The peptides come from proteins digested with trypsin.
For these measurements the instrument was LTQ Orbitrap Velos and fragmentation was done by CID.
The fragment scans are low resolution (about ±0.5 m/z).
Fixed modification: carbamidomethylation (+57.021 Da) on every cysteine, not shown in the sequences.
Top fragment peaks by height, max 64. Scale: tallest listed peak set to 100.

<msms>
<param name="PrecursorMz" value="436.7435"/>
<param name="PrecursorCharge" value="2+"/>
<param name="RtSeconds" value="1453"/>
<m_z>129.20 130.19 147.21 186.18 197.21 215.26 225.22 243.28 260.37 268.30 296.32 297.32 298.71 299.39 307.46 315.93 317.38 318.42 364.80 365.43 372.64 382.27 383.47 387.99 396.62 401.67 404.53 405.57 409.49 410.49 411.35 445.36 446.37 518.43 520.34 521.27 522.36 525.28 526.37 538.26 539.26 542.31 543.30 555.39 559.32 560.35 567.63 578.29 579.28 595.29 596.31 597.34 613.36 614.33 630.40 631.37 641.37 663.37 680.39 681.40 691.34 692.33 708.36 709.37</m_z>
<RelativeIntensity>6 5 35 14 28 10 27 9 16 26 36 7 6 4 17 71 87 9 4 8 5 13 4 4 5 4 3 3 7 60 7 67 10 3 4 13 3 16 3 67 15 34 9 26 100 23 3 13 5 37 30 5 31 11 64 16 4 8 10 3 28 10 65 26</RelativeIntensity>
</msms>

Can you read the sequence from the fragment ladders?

With m/z 436.7435 and charge 2+, the precursor has a neutral mass of 871.472 Da.

With water plus a proton (19.018) as the starting point, the y ladder from the C-terminus reads:
y1 147.21: +128.19 = K/Q
y2 260.37: +113.16 = L/I
y3 317.38: +57.01 = G
y4 445.36: +127.98 = K/Q
y5 559.32: +113.96 = N
y6 630.40: +71.08 = A
Remaining mass between the last y ion and MH+: 242.08 = perhaps E + L/I, or K/Q + N (order unknown)

That gives [gap 242.08]AN(K/Q)GL(K/Q); these steps do not settle the rest. I and L are not distinguished.

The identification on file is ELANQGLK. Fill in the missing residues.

- EL: calculated 242.127, observed 242.08
Its calculated mass is 871.476 Da, and the precursor gives 871.472.

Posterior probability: 0.99
Assigned peaks: 147.21 y1 +K, 260.37 y2 +L, 317.38 y3 +G, 445.36 y4 +Q, 559.32 y5 +N, 630.40 y6 +A, 315.93 y6 2+, 613.36 b6, 129.20 y1-H2O, 225.22 b2-H2O, 296.32 b3-H2O, 215.26 a2, 243.28 b2 or y2-NH3, 446.37 y4 isotope, 560.35 y5 isotope, 614.33 b6 isotope, 631.37 y6 isotope